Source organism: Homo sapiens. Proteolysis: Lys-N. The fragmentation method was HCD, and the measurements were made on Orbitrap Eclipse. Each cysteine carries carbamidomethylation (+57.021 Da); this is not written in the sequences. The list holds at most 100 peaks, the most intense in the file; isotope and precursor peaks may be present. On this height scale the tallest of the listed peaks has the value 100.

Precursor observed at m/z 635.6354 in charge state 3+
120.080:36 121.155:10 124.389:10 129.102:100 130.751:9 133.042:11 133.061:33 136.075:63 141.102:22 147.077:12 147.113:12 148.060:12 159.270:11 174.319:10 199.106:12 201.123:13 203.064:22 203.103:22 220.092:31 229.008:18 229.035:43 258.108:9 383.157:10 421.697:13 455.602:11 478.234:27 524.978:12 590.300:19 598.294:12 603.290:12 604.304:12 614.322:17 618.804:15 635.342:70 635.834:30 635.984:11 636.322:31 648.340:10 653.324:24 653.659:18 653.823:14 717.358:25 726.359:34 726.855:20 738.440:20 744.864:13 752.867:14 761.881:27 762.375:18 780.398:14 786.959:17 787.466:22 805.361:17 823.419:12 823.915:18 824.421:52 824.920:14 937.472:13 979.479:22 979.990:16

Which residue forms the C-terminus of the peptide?
N, that is, asparagine.

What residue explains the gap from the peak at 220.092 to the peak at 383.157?
The separation is 163.065, consistent with tyrosine (Y) at residue mass 163.063.

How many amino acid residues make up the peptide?
Its length is 17 residues.

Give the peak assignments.
Y immonium 136.075, b13^2 726.359, y1 133.061, y2 220.092, b14^2 761.881, b13-H2O^2 717.358, b12-H2O^2 653.324, b8 979.479, y2-NH3 203.064, b13^2 13C 726.855, b10^2 590.300, b5 614.322, b11^2 618.804, b14-H2O^2 752.867, b12-H2O^2 13C 653.823, y3 383.157

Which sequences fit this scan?
1. KEQLDIHDSLGSQAYSN: 99%

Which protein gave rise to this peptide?
Dystonin (DST, Q03001), residues 5082 to 5098.

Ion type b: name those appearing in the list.
b5, b8, b10, b11, b13 and b14.

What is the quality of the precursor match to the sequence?
m/z calculated: 635.6377. Resulting error: -3.6 ppm.